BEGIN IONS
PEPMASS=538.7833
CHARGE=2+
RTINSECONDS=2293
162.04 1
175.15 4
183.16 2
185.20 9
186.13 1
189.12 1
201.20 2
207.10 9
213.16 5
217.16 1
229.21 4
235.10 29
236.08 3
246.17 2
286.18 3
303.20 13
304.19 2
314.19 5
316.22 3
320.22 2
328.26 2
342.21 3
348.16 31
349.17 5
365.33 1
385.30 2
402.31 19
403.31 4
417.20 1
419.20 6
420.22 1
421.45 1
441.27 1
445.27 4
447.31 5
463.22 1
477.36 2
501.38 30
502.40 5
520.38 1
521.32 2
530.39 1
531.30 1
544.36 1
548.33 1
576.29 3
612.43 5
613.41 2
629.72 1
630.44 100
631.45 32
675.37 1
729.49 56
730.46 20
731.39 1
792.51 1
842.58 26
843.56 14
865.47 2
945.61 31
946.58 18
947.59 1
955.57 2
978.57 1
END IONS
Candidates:
- MCLVEVVGAR: very high
Molecular formula: C45H81N13O13S2; Share of listed intensity explained: 86%; Cleavages seen: 8 of 9; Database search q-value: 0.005; Neutral mass: 1075.552 Da; Residues whose order the peaks leave open: G8-A9
Ions assigned:
mz,ion
175.15,y1
303.20,y3
402.31,y4
501.38,y5
630.44,y6
729.49,y7
842.58,y8
945.61,y9
235.10,b2
348.16,b3
447.31,b4
576.29,b5
229.21,y2-NH3
286.18,y3-NH3
385.30,y4-NH3
612.43,y6-H2O
207.10,a2
320.22,a3
419.20,a4
403.31,y4 iso1
502.40,y5 iso1
631.45,y6 iso1
730.46,y7 iso1
843.56,y8 iso1
946.58,y9 iso1

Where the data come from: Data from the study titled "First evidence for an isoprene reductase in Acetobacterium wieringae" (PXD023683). Conditions of this sample: organism: enrichment culture (Acetobacterium wieringae and Comamonas sp.); material: cells; medium: H2/bicarbonate minimal medium; treatment: isoprene; time: 10 days. Enzyme used for proteolysis: trypsin. Instrument: Orbitrap Fusion Lumos, HCD. Fragments were measured at unit resolution, so match them within 0.5 m/z.